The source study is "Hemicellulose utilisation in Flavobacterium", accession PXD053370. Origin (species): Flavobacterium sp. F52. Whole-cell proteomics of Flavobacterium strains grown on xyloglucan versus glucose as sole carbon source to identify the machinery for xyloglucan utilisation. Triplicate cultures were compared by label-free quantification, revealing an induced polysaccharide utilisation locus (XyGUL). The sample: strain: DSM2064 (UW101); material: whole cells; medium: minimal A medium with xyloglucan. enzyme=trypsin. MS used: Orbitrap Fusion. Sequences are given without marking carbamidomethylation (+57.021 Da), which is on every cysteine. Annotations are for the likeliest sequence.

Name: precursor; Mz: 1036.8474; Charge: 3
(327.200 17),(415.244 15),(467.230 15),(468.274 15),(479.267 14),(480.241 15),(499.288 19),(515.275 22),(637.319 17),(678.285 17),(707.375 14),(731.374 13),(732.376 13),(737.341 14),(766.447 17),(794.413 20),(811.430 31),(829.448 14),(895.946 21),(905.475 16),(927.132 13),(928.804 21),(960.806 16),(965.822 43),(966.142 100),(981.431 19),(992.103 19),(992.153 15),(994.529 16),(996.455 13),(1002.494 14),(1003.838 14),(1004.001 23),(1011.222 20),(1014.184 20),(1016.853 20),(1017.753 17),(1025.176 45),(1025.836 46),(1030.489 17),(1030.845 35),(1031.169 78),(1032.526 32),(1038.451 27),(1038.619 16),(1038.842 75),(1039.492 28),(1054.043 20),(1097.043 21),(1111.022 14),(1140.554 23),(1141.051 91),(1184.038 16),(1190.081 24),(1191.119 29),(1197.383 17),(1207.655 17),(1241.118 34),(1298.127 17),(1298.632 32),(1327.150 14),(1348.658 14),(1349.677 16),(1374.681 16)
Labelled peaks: y20 2+ (1097.043), y21 2+ (1140.554), y22 2+ (1190.081), b3 (327.200), b5 (515.275), b8 (829.448), b8-H2O (811.430), p-H2O 3+ (1030.845), p-NH3 3+ (1031.169)
Matches: {"VNLSTNTVSSTLDFTGITHPGFLDIEDSK": "60%"}